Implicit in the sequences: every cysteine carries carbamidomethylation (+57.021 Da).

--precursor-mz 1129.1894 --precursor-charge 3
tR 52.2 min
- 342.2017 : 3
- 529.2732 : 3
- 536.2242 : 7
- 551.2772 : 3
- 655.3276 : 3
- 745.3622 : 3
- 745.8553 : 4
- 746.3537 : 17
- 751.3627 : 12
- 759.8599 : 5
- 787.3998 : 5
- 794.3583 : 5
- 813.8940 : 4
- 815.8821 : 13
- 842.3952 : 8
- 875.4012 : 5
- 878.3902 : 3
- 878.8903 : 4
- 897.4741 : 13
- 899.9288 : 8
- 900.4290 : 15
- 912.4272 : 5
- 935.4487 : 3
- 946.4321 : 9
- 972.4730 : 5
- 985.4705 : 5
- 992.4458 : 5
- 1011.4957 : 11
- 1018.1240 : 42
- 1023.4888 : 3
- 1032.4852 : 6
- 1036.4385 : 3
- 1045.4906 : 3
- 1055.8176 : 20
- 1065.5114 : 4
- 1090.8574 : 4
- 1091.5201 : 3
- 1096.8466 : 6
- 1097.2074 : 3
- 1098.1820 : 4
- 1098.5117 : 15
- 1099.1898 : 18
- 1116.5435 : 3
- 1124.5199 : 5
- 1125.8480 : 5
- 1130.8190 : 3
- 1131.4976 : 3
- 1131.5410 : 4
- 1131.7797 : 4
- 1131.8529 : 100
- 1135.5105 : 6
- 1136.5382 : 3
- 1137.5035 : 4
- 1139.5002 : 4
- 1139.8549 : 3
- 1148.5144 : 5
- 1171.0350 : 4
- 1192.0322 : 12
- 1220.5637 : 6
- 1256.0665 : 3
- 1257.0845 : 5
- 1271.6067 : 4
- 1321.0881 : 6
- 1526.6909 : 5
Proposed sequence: LGGAEEERPGT[+79.9663]PELAPAPMQSAAVAEPLPS[+79.9663]PR
ID confidence: 90%
Competing matches: n/a
Modified residues: phosphorylation on T11 and phosphorylation on S30
Calculated mass: 3384.5462 Da
Error: +0.0 ppm
Backbone bonds with an ion: 11 of 31
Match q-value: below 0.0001
Source protein: SH3 and multiple ankyrin repeat domains protein 3 (SHANK3, Q9BYB0)
Protein positions: 1299-1330
Species: Homo sapiens
Neutral mass: 3384.546 Da
Order taken from the database: L1-R8, P9-L14, P16-A17, P18-M19, Q20-A22, P27-L28, P29-R32
Peak identities:
- 342.2017 : 3 ?
- 529.2732 : 3 ?
- 536.2242 : 7 y4
- 551.2772 : 3 ?
- 655.3276 : 3 ?
- 745.3622 : 3 b15-H3PO4++
- 745.8553 : 4 ?
- 746.3537 : 17 y6
- 751.3627 : 12 ?
- 759.8599 : 5 ?
- 787.3998 : 5 ?
- 794.3583 : 5 b15++
- 813.8940 : 4 ?
- 815.8821 : 13 y15++
- 842.3952 : 8 b8
- 875.4012 : 5 y7
- 878.3902 : 3 b17++
- 878.8903 : 4 b17++ iso1
- 897.4741 : 13 ?
- 899.9288 : 8 y17++
- 900.4290 : 15 y17++ iso1
- 912.4272 : 5 ?
- 935.4487 : 3 y18++
- 946.4321 : 9 y8
- 972.4730 : 5 ?
- 985.4705 : 5 ?
- 992.4458 : 5 b19++
- 1011.4957 : 11 ?
- 1018.1240 : 42 ?
- 1023.4888 : 3 ?
- 1032.4852 : 6 ?
- 1036.4385 : 3 ?
- 1045.4906 : 3 y9
- 1055.8176 : 20 ?
- 1065.5114 : 4 ?
- 1090.8574 : 4 ?
- 1091.5201 : 3 ?
- 1096.8466 : 6 ?
- 1097.2074 : 3 ?
- 1098.1820 : 4 ?
- 1098.5117 : 15 ?
- 1099.1898 : 18 ?
- 1116.5435 : 3 y10
- 1124.5199 : 5 ?
- 1125.8480 : 5 ?
- 1130.8190 : 3 ?
- 1131.4976 : 3 ?
- 1131.5410 : 4 ?
- 1131.7797 : 4 ?
- 1131.8529 : 100 ?
- 1135.5105 : 6 b22++
- 1136.5382 : 3 ?
- 1137.5035 : 4 ?
- 1139.5002 : 4 ?
- 1139.8549 : 3 ?
- 1148.5144 : 5 ?
- 1171.0350 : 4 b23++
- 1192.0322 : 12 ?
- 1220.5637 : 6 b24++
- 1256.0665 : 3 b25++
- 1257.0845 : 5 ?
- 1271.6067 : 4 b26-H3PO4++
- 1321.0881 : 6 ?
- 1526.6909 : 5 ?

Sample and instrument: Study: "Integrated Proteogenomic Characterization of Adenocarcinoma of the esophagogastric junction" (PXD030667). Derived from Homo sapiens. The proteins underwent trypsin digestion. Recorded on autoflex.